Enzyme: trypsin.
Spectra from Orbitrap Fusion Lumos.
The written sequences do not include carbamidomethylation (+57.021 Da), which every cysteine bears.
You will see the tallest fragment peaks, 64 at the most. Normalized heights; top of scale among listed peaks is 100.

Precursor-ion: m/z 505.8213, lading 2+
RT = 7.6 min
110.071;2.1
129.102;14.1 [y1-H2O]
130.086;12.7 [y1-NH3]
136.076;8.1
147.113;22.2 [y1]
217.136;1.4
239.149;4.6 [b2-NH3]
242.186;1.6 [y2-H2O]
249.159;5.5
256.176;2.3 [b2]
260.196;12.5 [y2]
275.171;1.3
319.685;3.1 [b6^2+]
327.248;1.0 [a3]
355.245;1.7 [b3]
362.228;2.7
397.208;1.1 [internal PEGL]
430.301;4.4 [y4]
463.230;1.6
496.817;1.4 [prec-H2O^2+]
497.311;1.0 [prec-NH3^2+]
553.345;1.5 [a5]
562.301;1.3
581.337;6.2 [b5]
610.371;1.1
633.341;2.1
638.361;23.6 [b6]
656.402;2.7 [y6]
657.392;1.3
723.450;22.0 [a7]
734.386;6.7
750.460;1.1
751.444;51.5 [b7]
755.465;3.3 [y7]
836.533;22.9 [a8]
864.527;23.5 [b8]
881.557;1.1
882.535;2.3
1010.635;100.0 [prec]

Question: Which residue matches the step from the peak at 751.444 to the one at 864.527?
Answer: The peaks are 113.083 apart, matching leucine or isoleucine (L/I) with residue mass 113.084.

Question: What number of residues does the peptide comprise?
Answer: It contains 9 residues.

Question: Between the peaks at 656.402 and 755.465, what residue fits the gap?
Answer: The gap equals 99.063 and corresponds to valine (V), which has a residue mass of 99.068.

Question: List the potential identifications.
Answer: VRVPEGLLK 0.99

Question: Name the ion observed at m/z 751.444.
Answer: You are looking at b7 at m/z 751.444, which corresponds to the first 7 residues (VRVPEGL), charge 1+.

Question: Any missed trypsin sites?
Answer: 1 missed: after R2.